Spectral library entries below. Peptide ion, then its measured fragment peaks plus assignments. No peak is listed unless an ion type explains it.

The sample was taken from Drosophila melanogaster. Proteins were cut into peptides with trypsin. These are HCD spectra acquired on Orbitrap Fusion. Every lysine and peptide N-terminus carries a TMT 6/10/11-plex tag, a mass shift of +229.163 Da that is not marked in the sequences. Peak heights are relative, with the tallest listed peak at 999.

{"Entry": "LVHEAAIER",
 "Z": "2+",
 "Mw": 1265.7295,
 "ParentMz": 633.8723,
 "productMz": [158.093, 175.119, 230.170, 237.135, 267.109, 272.124, 287.135, 304.162, 315.259, 320.135, 338.146, 343.254, 354.716, 366.177, 390.235, 400.219, 409.183, 413.215, 414.328, 417.246, 425.753, 442.323, 488.284, 551.387, 559.320, 579.382, 680.430, 688.363, 708.425, 779.462, 808.397, 825.423, 850.500, 924.491, 963.584, 1092.629],
 "intensity": [72, 713, 999, 72, 104, 43, 102, 79, 381, 43, 54, 733, 457, 75, 689, 51, 93, 62, 111, 52, 491, 495, 75, 75, 453, 252, 65, 231, 264, 229, 62, 521, 300, 482, 94, 47],
 "label": ["y(1)-NH3", "y(1)", "cleaved tag", "int(VH)", "int(HE)", "int(EAA)", "y(2)-NH3", "y(2)", "a(1)", "int(HEA-H2O)", "int(HEA)", "b(1)", "b(4)²⁺", "int(VHE)", "b(5)²⁺", "y(3)-NH3", "int(HEAA)", "y(7)²⁺", "a(2)", "y(3)", "b(6)²⁺", "b(2)", "y(4)", "a(3)", "y(5)", "b(3)", "a(4)", "y(6)", "b(4)", "b(5)", "y(7)-NH3", "y(7)", "b(6)", "y(8)", "b(7)", "b(8)"]}
ID confidence: 0.99

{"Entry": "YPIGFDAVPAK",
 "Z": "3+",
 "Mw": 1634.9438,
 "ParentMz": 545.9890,
 "productMz": [120.081, 136.076, 141.102, 169.097, 177.102, 205.097, 230.170, 263.102, 268.165, 272.686, 320.123, 365.238, 376.275, 393.233, 447.312, 490.285, 530.260, 544.365, 575.374, 603.369, 643.434, 660.391, 779.465, 807.459, 812.470, 922.486, 965.528, 993.522, 1064.595, 1092.588],
 "intensity": [184, 63, 32, 16, 75, 76, 186, 83, 25, 243, 126, 43, 411, 257, 325, 42, 61, 999, 56, 350, 22, 387, 23, 53, 95, 517, 42, 247, 16, 22],
 "label": ["imm(F)", "imm(Y)", "int(PA-CO)", "int(PA)", "int(GF-CO)", "int(GF)", "cleaved tag", "int(FD)", "int(PIG)", "y(3)²⁺", "int(GFD)", "a(1)", "y(1)", "b(1)", "y(2)", "b(2)", "int(PIGFD)", "y(3)", "a(3)", "b(3)", "y(4)", "b(4)", "a(5)", "b(5)", "y(6)-NH3", "b(6)", "a(7)", "b(7)", "a(8)", "b(8)"]}
ID confidence: 0.99

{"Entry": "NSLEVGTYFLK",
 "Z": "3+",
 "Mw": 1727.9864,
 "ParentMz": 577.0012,
 "productMz": [120.081, 136.075, 141.066, 159.076, 230.170, 283.143, 311.138, 344.212, 376.275, 403.249, 431.244, 489.358, 516.333, 526.317, 544.328, 636.427, 645.375, 673.370, 744.443, 772.438, 799.490, 829.460, 900.536, 902.511, 912.497, 930.508, 939.548, 957.558, 1065.576, 1075.559, 1093.569],
 "intensity": [247, 584, 19, 25, 183, 78, 20, 46, 787, 23, 180, 833, 54, 24, 248, 661, 97, 999, 42, 276, 141, 290, 26, 65, 351, 224, 39, 40, 26, 47, 44],
 "label": ["imm(F)", "imm(Y)", "int(GT-H2O)", "int(GT)", "cleaved tag", "int(YF-CO)", "int(YF)", "b(1)", "y(1)", "a(2)", "b(2)", "y(2)", "a(3)", "b(3)-H2O", "b(3)", "y(3)", "a(4)", "b(4)", "a(5)", "b(5)", "y(4)", "b(6)", "y(5)", "a(7)", "b(7)-H2O", "b(7)", "y(6)-H2O", "y(6)", "a(8)", "b(8)-H2O", "b(8)"]}
ID confidence: 0.99

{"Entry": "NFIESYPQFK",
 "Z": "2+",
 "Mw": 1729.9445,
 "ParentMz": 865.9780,
 "productMz": [120.081, 136.075, 226.118, 230.170, 316.217, 344.212, 376.275, 463.286, 491.280, 523.343, 576.369, 604.364, 651.401, 705.411, 733.406, 748.454, 792.444, 802.428, 820.438, 857.466, 911.517, 955.507, 965.491, 983.501, 998.549, 1127.591, 1240.674],
 "intensity": [48, 143, 82, 819, 85, 409, 441, 255, 490, 275, 86, 271, 66, 68, 414, 999, 77, 144, 426, 66, 148, 197, 136, 204, 140, 126, 50],
 "label": ["imm(F)", "imm(Y)", "int(PQ)", "cleaved tag", "a(1)", "b(1)", "y(1)", "a(2)", "b(2)", "y(2)", "a(3)", "b(3)", "y(3)", "a(4)", "b(4)", "y(4)", "a(5)", "b(5)-H2O", "b(5)", "precursor-NH3²⁺", "y(5)", "a(6)", "b(6)-H2O", "b(6)", "y(6)", "y(7)", "y(8)"]}
ID confidence: 0.99

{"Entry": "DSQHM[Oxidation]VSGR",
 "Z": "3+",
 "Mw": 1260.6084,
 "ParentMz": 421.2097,
 "productMz": [158.092, 175.119, 215.113, 230.170, 232.140, 302.145, 317.201, 319.172, 340.663, 345.196, 349.176, 399.877, 401.214, 404.233, 414.217, 418.240, 432.228, 501.277, 532.292, 542.276, 560.287, 565.275, 638.336, 669.351, 697.346],
 "intensity": [211, 330, 88, 396, 65, 180, 180, 248, 76, 287, 178, 57, 50, 125, 58, 482, 397, 814, 476, 94, 999, 59, 104, 34, 49],
 "label": ["y(1)-NH3", "y(1)", "y(2)-NH3", "cleaved tag", "y(2)", "y(3)-NH3", "a(1)", "y(3)", "b(4)-NH3²⁺", "b(1)", "b(4)²⁺", "precursor-CH4SO³⁺", "y(4)-NH3", "a(2)", "b(2)-H2O", "y(4)", "b(2)", "y(5)-CH4SO", "a(3)", "b(3)-H2O", "b(3)", "y(5)", "y(6)-CH4SO", "a(4)", "b(4)"]}
ID confidence: 0.99